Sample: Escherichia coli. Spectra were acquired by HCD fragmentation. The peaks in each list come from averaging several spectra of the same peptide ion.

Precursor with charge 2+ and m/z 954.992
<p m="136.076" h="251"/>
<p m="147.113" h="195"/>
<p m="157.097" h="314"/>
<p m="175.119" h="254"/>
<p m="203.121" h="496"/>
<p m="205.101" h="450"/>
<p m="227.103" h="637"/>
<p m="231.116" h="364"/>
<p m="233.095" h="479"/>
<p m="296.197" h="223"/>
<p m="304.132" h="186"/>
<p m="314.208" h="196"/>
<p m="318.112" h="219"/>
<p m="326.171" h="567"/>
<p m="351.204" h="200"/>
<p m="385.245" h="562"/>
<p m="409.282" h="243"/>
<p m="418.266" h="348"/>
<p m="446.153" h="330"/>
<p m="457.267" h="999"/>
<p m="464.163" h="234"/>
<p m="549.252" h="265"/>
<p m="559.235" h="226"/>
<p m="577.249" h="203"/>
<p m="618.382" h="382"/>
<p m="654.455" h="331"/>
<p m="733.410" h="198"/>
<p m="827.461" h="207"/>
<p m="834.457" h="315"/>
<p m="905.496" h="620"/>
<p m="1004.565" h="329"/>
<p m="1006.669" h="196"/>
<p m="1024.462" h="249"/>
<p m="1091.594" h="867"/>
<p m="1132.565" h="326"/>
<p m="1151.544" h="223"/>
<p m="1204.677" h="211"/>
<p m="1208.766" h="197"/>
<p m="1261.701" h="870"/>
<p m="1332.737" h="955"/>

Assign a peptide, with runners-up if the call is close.
TMACGIAGLSVATDSLSAIK (firm)

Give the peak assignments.
* 147.11 = y1
* 205.10 = a2
* 233.10 = b2
* 304.13 = b3
* 314.21 = y3-NH3
* 385.25 = internal-LSAI
* 418.27 = y4
* 446.15 = b5-H2O
* 464.16 = b5
* 549.25 = a6
* 559.24 = b6-H2O
* 577.25 = b6
* 618.38 = y6
* 733.41 = y7
* 834.46 = y8
* 905.50 = y9
* 1004.57 = y10
* 1091.59 = y11
* 1204.68 = y12
* 1261.70 = y13
* 1332.74 = y14

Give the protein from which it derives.
PFL-like enzyme TdcE (tdcE, P42632), residues 526 to 545.

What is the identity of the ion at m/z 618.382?
Ion: y6. m/z: 618.382. Corresponds to the last 6 residues (SLSAIK), charge 1+.

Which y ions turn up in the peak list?
y1, y4, y6, y7, y8, y9, y10, y11, y12, y13 and y14.

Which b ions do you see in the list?
b2, b3, b5 and b6.